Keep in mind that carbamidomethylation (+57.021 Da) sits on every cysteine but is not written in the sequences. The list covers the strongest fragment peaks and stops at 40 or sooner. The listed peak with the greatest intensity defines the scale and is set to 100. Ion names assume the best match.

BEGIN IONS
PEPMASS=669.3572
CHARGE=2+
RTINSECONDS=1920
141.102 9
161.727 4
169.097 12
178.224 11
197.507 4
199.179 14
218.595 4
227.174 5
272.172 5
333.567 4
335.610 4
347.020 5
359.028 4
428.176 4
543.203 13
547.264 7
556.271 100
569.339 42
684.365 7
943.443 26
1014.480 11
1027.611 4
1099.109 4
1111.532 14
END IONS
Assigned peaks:
141.102: int PA-CO
169.097: int PA
199.179: a2
227.174: b2
272.172: y2
428.176: int PAGSD
543.203: int PAGSDD
547.264: y11-H2O++
556.271: y11++
569.339: y5
684.365: y6
943.443: y9
1014.480: y10
1111.532: y11
Match: ILPAGSDDPSLPR, probability 0.99
Modifications: none
Mass error: +0.9 ppm
Backbone bonds with an ion: 6 of 12
Measured neutral mass: 1336.700 Da

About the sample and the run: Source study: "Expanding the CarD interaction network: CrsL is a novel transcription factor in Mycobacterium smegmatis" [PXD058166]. The biological material was derived from Mycolicibacterium smegmatis. Experimental condition: material: cells; genotype: wild type (untagged); time: stationary phase (24 h); medium: Middlebrook 7H9 with 0.2% glycerol and 0.05% Tween 80; extract: anti-FLAG immunoprecipitation eluate. The digest was prepared with trypsin. Instrument: Orbitrap Fusion Lumos (fragmentation by HCD).